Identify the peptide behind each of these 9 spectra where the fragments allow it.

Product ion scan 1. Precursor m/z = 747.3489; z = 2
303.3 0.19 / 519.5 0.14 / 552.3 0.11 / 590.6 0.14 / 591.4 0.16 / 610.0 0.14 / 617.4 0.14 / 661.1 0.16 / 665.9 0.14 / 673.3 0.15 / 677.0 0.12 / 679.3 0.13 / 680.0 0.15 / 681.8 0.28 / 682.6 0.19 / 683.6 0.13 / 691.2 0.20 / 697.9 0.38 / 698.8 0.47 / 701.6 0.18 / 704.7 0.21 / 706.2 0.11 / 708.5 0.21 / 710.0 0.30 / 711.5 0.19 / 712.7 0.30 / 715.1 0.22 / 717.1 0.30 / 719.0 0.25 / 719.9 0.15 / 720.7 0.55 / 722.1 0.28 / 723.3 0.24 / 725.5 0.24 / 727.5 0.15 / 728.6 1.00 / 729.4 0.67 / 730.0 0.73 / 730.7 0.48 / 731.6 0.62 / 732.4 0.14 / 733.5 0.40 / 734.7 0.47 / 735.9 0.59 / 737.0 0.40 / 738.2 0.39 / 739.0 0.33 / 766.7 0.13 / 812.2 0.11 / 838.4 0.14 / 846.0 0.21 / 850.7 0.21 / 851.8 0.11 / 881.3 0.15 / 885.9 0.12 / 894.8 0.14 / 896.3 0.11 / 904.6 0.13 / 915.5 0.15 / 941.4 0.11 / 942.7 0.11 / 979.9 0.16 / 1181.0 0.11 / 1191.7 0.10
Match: no reliable match

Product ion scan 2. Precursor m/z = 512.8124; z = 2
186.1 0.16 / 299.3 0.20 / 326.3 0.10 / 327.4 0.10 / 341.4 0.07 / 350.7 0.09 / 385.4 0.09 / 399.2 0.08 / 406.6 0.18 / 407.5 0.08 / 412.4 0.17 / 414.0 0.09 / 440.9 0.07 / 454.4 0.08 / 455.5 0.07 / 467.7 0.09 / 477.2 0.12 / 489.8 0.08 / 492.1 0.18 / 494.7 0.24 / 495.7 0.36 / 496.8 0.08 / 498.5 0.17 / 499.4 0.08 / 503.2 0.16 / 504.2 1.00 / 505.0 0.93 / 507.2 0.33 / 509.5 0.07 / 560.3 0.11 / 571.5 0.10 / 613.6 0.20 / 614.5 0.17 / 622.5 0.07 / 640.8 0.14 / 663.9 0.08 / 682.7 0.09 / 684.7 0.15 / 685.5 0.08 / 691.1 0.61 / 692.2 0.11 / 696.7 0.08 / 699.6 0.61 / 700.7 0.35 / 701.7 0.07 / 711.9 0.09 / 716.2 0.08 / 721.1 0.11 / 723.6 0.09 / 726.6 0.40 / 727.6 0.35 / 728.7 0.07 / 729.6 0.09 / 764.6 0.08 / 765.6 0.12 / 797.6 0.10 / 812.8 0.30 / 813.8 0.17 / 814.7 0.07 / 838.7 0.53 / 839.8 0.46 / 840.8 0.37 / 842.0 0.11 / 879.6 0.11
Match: GQIIDLPIR, 65%
Annotated peaks: y3 (385.4), y4 (498.5), y5 (613.6), y6 (726.6), b2 (186.1), b3 (299.3), b4 (412.4), b5-H2O (509.5), b6-H2O (622.5), precursor-H2O^2 (504.2)

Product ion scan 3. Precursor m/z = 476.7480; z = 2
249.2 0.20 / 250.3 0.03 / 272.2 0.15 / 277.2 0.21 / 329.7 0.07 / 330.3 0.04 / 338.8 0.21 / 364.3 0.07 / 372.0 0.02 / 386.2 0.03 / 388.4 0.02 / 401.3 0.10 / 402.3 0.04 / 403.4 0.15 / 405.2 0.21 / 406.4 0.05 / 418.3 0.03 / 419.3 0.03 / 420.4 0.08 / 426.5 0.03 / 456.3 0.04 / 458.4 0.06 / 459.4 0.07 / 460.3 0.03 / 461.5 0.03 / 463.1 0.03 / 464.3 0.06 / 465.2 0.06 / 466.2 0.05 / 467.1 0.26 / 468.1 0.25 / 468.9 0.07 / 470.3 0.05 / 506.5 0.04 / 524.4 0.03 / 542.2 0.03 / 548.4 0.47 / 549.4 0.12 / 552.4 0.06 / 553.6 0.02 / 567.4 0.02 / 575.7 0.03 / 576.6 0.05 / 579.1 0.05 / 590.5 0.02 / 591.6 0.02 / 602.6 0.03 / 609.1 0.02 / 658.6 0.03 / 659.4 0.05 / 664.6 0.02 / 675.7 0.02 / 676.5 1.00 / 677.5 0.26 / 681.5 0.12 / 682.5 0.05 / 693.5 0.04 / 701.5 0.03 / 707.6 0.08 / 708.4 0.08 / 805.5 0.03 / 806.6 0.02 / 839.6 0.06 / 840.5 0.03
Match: LYQFEPR, 85%
Annotated peaks: y2 (272.2), y3 (401.3), y4 (548.4), y5 (676.5), y5^2 (338.8), y6 (839.6), b2 (277.2), b3 (405.2), b4 (552.4), b5 (681.5), y5-NH3 (659.4), b3-NH3 (388.4), a2 (249.2), y3 13C (402.3), b3 13C (406.4), y4 13C (549.4), b4 13C (553.6), y5 13C (677.5), b5 13C (682.5), y6 13C (840.5)

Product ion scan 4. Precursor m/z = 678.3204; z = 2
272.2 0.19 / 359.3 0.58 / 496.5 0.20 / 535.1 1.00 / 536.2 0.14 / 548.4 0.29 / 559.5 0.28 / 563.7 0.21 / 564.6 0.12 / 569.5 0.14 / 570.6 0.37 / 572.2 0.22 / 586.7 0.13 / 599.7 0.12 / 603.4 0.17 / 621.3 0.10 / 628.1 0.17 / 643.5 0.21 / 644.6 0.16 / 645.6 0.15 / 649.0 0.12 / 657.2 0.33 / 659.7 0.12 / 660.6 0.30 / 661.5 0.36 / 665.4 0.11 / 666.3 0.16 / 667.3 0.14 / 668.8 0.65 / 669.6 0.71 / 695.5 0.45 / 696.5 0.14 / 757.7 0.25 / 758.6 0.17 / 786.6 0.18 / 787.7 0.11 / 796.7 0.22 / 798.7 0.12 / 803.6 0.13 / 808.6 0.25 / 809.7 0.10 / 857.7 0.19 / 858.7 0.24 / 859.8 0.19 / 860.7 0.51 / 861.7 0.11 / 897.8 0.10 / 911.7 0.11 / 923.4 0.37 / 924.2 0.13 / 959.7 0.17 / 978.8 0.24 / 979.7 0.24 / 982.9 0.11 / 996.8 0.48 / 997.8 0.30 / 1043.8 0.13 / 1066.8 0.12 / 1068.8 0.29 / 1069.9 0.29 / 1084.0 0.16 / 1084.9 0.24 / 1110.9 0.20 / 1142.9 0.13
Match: SEAPYIFPM(+15.99)ER, 30%
Annotated peaks: y5 (695.5), y8 (1068.8), y8^2 (535.1), y9^2 (570.6), b6 (661.5), b6-H2O (643.5), y4 or b5 (548.4), y6 or b7 (808.6), precursor-H2O^2 (669.6), y5 13C (696.5)

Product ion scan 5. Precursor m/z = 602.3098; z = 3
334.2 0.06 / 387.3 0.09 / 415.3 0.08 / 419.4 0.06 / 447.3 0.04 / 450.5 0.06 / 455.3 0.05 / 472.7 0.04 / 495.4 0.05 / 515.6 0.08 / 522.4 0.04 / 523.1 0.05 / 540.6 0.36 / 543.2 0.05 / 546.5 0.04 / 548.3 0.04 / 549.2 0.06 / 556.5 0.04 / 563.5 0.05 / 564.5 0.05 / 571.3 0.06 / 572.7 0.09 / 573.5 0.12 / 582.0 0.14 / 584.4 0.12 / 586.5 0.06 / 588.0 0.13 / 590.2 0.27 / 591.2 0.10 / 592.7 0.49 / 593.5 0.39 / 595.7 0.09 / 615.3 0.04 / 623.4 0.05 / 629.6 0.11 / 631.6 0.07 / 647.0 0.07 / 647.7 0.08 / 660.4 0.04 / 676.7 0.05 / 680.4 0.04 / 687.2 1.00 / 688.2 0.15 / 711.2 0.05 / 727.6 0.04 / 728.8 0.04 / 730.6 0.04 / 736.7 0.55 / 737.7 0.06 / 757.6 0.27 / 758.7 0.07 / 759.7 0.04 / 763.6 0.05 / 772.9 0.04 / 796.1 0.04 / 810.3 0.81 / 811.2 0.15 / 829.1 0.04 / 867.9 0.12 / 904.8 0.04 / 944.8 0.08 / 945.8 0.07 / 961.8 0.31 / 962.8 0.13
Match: ADFVDLDSIYAHLTPK, 85%
Annotated peaks: y11^2 (629.6), y12^2 (687.2), y13^2 (736.7), y14^2 (810.3), y14^3 (540.6), y15^2 (867.9), b3 (334.2), b5 (548.3), y10^2 or y15-H2O^3 (572.7)

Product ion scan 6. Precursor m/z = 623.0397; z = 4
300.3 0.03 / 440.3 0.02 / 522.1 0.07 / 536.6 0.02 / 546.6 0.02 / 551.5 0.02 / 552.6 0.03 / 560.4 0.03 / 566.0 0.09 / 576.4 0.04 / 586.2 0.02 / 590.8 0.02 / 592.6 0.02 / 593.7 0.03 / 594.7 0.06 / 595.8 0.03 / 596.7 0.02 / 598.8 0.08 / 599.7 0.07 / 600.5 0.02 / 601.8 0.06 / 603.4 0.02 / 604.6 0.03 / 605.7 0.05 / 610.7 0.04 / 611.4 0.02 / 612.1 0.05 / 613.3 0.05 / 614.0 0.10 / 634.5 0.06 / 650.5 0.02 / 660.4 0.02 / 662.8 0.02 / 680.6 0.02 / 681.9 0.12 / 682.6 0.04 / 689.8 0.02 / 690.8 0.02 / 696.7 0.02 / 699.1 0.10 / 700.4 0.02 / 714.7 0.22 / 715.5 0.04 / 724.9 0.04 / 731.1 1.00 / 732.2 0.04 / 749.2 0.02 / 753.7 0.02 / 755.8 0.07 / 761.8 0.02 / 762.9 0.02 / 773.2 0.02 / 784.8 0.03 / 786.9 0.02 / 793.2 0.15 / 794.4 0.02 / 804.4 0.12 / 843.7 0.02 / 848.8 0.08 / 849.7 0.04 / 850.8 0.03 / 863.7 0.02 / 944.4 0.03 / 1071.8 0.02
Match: unassigned

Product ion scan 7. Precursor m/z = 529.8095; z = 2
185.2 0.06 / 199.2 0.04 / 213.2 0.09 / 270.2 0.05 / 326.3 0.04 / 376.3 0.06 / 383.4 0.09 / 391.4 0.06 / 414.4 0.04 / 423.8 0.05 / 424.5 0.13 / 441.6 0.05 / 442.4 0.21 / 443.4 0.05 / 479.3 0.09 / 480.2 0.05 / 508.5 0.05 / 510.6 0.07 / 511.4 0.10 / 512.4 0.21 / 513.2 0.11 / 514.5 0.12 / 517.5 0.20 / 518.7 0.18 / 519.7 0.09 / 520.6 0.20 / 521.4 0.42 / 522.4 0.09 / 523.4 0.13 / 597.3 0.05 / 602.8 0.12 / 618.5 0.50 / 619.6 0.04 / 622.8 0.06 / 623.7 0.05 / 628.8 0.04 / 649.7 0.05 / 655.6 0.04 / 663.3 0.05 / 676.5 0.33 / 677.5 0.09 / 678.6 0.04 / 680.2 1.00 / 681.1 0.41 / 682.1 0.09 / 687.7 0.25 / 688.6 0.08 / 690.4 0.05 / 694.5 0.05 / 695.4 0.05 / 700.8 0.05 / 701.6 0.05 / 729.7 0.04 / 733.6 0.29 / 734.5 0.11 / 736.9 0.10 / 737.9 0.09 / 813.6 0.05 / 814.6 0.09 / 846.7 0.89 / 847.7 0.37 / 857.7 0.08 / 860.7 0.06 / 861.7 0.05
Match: IVIDGVDVTK, 35%
Annotated peaks: y6 (618.5), y7 (733.6), y8 (846.7), b2 (213.2), b3 (326.3), b4 (441.6), b7-H2O (694.5), a2 (185.2), y6 13C (619.6), y7 13C (734.5), y8 13C (847.7)

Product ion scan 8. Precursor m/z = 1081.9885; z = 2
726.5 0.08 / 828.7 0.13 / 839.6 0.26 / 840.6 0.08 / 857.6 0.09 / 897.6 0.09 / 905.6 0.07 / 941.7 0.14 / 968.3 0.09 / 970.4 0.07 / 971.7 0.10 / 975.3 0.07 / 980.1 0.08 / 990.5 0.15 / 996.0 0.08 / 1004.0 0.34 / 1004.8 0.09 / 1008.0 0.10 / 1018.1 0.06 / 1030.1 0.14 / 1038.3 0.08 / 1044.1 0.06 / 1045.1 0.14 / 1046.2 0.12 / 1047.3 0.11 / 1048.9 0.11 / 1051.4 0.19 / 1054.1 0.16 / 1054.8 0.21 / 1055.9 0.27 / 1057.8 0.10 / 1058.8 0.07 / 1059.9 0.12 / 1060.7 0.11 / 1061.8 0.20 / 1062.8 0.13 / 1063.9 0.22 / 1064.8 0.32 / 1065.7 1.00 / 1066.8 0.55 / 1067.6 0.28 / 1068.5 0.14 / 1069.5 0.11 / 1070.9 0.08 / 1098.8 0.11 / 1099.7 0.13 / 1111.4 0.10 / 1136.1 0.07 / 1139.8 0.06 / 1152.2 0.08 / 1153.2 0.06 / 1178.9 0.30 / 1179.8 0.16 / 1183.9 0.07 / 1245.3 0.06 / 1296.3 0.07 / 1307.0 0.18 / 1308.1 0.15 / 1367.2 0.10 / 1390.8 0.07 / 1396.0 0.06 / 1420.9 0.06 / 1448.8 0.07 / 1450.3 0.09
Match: no confident match

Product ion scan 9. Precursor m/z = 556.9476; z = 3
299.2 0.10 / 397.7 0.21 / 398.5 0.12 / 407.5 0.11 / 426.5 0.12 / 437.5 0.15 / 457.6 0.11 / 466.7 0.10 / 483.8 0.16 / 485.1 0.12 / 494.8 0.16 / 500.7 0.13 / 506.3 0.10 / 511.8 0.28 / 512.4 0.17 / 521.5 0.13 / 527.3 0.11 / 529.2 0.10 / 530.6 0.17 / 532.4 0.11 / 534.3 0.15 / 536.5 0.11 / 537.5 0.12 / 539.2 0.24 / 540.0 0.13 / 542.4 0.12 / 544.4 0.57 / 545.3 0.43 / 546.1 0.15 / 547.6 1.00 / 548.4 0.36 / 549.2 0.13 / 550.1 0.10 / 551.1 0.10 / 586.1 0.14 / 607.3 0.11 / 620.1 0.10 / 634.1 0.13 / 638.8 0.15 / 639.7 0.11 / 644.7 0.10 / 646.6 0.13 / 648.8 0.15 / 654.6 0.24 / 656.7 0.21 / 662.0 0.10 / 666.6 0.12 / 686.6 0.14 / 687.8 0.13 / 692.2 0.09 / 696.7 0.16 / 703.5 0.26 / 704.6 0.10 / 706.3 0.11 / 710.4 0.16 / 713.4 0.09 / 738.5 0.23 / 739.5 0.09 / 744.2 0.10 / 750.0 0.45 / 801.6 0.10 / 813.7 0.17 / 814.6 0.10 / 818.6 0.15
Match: KIYEGFLDGNELDR, 55%
Annotated peaks: y4 (532.4), y5 (646.6), y6 (703.5), b4 (534.3), b6 (738.5), b7^2 (426.5), b9^2 (512.4), b11^2 (634.1), y6 13C (704.6), b6 13C (739.5)

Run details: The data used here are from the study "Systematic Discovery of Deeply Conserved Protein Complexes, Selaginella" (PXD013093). The origin of the sample is Selaginella moellendorffii. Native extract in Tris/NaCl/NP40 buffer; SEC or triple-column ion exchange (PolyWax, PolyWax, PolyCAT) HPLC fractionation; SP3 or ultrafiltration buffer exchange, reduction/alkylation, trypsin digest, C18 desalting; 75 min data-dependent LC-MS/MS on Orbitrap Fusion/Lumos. Digestion enzyme: trypsin. The data come from Orbitrap Fusion Lumos. Fragment tolerance: 0.5 m/z.